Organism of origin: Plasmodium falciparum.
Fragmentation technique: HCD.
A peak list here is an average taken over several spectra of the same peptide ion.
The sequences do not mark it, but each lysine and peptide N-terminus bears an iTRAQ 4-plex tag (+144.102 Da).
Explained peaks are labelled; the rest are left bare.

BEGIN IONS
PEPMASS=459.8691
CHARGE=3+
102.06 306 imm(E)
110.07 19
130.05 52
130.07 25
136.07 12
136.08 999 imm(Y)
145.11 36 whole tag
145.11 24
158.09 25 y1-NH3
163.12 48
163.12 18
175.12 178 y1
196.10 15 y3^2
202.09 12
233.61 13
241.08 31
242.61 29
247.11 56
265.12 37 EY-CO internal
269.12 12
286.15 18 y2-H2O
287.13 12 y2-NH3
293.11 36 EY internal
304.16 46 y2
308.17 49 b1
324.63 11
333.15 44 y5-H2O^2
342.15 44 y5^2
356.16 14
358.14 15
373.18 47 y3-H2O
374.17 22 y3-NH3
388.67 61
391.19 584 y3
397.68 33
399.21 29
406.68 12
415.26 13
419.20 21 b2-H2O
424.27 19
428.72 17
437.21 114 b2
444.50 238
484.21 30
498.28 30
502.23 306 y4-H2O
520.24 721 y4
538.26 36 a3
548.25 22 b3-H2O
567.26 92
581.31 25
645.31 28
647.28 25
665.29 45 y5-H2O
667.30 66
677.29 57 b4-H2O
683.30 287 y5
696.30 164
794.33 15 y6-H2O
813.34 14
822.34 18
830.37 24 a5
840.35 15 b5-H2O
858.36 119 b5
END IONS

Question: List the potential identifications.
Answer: YEEEYESER
How sure: confident

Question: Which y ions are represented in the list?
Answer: y1, y2, y3, y4 and y5.

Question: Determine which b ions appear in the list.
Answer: b1, b2 and b5.

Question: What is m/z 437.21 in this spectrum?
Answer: What appears at m/z 437.21 is b2, namely the first 2 residues (YE), charge 1+.